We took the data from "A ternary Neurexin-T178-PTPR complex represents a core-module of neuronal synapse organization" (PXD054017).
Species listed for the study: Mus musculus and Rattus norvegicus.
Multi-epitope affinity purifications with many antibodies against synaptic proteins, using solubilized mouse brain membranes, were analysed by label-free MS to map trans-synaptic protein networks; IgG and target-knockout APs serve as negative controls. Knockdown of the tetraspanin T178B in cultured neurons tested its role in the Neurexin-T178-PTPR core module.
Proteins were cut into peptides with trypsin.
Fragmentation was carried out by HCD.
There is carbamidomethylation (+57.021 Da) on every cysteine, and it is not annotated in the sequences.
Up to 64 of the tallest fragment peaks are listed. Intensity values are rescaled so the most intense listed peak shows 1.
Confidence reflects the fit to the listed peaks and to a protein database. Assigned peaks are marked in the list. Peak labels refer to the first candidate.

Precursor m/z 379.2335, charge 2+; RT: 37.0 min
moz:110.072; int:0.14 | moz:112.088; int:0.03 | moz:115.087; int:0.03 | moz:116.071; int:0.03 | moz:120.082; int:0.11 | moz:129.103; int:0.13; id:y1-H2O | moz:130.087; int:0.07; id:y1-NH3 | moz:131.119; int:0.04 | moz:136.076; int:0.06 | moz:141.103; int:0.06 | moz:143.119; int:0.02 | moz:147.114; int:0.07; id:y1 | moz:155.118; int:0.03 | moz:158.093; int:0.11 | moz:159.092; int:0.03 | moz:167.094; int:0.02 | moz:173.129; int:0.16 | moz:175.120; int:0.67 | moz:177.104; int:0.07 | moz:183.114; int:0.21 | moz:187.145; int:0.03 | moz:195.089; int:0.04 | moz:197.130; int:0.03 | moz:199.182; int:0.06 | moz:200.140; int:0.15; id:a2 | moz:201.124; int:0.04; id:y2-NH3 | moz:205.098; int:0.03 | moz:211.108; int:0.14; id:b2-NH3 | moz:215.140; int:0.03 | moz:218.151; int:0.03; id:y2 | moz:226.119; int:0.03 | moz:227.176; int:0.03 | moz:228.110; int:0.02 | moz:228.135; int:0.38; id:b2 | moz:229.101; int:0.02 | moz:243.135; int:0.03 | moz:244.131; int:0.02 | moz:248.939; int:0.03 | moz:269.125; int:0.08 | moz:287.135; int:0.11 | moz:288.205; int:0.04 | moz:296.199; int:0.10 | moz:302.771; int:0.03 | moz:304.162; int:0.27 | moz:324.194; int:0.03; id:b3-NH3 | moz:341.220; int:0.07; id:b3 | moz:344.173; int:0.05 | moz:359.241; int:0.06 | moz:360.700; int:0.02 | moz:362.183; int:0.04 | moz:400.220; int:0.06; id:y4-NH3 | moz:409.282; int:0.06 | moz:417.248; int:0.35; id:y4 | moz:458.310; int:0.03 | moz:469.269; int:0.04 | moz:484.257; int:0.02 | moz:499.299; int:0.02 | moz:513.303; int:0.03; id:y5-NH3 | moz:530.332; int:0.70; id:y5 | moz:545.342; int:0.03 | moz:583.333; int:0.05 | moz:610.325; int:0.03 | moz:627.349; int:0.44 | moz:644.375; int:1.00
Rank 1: AK[Formyl]LAQAK - 0.75; alternatively [Formyl]-AKLAQAK - 0.10